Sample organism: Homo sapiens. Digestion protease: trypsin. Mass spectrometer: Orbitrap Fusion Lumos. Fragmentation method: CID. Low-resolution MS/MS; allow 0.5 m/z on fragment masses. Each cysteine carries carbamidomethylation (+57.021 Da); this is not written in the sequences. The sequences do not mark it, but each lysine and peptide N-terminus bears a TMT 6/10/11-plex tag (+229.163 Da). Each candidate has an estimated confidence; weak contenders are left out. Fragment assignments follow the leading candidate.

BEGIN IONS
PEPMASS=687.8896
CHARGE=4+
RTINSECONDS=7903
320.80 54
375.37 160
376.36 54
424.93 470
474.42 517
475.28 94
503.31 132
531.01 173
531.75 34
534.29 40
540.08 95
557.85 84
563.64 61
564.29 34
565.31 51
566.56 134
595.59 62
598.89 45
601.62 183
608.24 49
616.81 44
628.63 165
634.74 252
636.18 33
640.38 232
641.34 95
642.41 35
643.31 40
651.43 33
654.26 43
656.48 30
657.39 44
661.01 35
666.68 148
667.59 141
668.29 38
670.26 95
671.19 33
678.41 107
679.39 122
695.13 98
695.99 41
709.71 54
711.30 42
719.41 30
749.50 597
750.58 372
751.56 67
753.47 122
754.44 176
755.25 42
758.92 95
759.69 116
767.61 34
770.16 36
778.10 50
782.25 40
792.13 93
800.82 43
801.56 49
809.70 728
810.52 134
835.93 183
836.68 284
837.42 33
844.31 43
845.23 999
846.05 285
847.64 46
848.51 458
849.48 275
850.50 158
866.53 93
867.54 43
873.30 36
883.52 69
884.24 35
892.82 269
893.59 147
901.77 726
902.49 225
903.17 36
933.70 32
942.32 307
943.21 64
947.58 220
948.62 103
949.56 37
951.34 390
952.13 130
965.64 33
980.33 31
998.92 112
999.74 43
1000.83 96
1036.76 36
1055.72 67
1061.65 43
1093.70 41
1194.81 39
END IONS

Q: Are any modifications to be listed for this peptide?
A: Nope.

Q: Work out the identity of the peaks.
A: y3 = 375.37 | y4 = 503.31 | y5 = 640.38 | y6 = 753.47 | y7 = 866.53 | y8 = 965.64 | y9 = 1093.70 | y10 = 1194.81 | y11++ = 666.68 | y12++ = 695.13 | y13++ = 758.92 | y14++ = 809.70 | y14+++ = 540.08 | y15++ = 845.23 | y16++ = 901.77 | y16+++ = 601.62 | y17++ = 951.34 | y17+++ = 634.74 | y18++ = 1000.83 | b3 = 565.31 | b4 = 678.41 | b6 = 848.51 | b6++ = 424.93 | b7 = 947.58 | b7++ = 474.42 | b8++ = 531.01 | b9++ = 566.56 | b13++ = 778.10 | b16++ = 942.32 | b17++ = 998.92 | b5 or b19+++ = 749.50 | b15++ or y16-H2O++ = 892.82 | y3 isotope = 376.36 | y5 isotope = 641.34 | b6 isotope = 849.48 | y7 isotope = 867.54

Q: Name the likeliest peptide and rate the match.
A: GDYLAVVLATQGHTQVLIHQLSR
Confidence in the match: 99%
Not ruled out: none

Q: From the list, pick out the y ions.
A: y3, y4, y5, y6, y7, y8, y9, y10, y11, y12, y13, y14, y15, y16, y17 and y18.

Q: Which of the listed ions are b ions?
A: b3, b4, b6, b7, b8, b9, b13, b16 and b17.